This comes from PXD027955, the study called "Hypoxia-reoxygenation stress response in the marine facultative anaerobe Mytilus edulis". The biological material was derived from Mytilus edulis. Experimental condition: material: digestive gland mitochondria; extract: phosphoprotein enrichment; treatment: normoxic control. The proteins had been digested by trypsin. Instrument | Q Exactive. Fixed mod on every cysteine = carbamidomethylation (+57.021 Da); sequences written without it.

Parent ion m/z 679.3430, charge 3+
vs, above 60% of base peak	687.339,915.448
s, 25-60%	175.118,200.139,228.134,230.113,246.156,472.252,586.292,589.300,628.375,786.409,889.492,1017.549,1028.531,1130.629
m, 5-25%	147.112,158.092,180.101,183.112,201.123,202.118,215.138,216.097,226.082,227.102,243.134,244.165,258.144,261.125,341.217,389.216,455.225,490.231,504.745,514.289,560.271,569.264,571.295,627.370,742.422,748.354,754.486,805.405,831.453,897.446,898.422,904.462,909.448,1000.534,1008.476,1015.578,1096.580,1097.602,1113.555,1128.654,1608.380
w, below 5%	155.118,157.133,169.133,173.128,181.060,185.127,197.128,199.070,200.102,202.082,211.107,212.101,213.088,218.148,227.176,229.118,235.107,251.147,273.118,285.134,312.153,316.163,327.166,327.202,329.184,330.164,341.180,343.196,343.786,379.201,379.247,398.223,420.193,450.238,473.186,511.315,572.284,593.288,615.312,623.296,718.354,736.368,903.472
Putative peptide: LM[Oxidation]TQVFSNALEVTNPEAR
Est. probability: 99%
Modifications: oxidation on M2
Elemental formula: C87H142N24O30S
Error: +1.3 ppm
Matched intensity: 61%
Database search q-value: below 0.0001
Stretches of unproven order: L1-M2, T3-Q4, S7-A9, P15-E16
Ions assigned: 175.118 is y1; 246.156 is y2; 472.252 is y4; 586.292 is y5; 687.339 is y6; 786.409 is y7; 915.448 is y8; 1028.531 is y9; 261.125 is b2; 490.231 is b4; 589.300 is b5; 736.368 is b6; 1008.476 is b9; 158.092 is y1-NH3; 455.225 is y4-NH3; 569.264 is y5-NH3; 285.134 is y5-NH3²⁺; 897.446 is y8-H2O; 898.422 is y8-NH3; 197.128 is b2-CH4SO; 571.295 is b5-H2O; 718.354 is b6-H2O; 157.133 is AL-CO internal; 173.128 is VT-CO internal; 183.112 is VT-H2O internal; 185.127 is AL internal; 200.139 is QV-CO internal; 201.123 is VT internal; 202.082 is SN internal; 202.118 is TQ-CO internal; 211.107 is EV-H2O internal; 212.101 is NP internal; 215.138 is LE-CO internal; 216.097 is TN internal; 227.102 is PE internal; 228.134 is QV internal; 229.118 is EV internal; 230.113 is TQ internal; 235.107 is FS internal; 243.134 is LE internal; 273.118 is SNA internal; 312.153 is EVT-H2O internal; 330.164 is EVT internal